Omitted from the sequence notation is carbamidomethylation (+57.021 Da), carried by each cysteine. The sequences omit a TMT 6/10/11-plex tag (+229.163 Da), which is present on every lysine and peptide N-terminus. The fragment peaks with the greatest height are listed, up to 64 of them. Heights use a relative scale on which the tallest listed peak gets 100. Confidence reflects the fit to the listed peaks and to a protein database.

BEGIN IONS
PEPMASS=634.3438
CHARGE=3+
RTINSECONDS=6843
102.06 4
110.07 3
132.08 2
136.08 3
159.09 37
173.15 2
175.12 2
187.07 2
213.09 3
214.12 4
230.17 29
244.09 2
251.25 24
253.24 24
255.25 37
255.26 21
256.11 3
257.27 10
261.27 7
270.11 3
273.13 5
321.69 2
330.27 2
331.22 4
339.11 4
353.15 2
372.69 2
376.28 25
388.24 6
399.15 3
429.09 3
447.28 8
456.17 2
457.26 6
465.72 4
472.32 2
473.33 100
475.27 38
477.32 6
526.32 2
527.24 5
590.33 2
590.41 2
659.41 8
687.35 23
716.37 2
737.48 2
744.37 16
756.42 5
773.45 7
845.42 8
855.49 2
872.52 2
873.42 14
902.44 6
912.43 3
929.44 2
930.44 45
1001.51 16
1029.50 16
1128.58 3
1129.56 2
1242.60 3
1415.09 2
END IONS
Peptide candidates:
* TGSPN(+0.98)GEGVVNWPK, high, 95%
Mods: deamidation on N5 | Molecular formula: C79[13C]8H135N19[15N]2O26 | Calculated mass: 1900.0096 Da | Precursor error: -0.0 ppm | Backbone bonds with an ion: 12 of 13 | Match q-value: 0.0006
Identified fragments: 102.06 is immonium E, 159.09 is immonium W, 187.07 is internal GE, 213.09 is internal PN(+0.98), 214.12 is internal VN, 230.17 is intact tag, 244.09 is internal GEG, 270.11 is internal PN(+0.98)G, 321.69 is y(3)-NH3²⁺, 331.22 is b(1), 376.28 is y(1), 388.24 is b(2), 399.15 is internal PN(+0.98)GE, 447.28 is a(3), 456.17 is internal PN(+0.98)GEG, 457.26 is b(3)-H2O, 473.33 is y(2), 475.27 is b(3), 659.41 is y(3), 687.35 is b(5), 716.37 is a(6), 744.37 is b(6), 756.42 is y(4)-NH3, 773.45 is y(4), 845.42 is a(7), 855.49 is y(5)-NH3, 872.52 is y(5), 873.42 is b(7), 902.44 is a(8), 912.43 is b(8)-H2O, 930.44 is b(8), 1001.51 is a(9), 1029.50 is b(9), 1128.58 is b(10), 1242.60 is b(11)

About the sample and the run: Sample species: Cyprinodon variegatus. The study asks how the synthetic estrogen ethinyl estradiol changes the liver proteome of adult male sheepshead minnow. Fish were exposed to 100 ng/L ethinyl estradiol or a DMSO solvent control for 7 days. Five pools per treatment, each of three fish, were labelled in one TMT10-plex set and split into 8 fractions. Sample details: run type: fraction series; material: liver; sex: male; TMT mix: 5 ethinyl estradiol 100 ng/L pools and 5 solvent control (DMSO) pools; time: 7 days exposure. Digestion protease: trypsin. Mass spectrometer: LTQ Orbitrap Elite.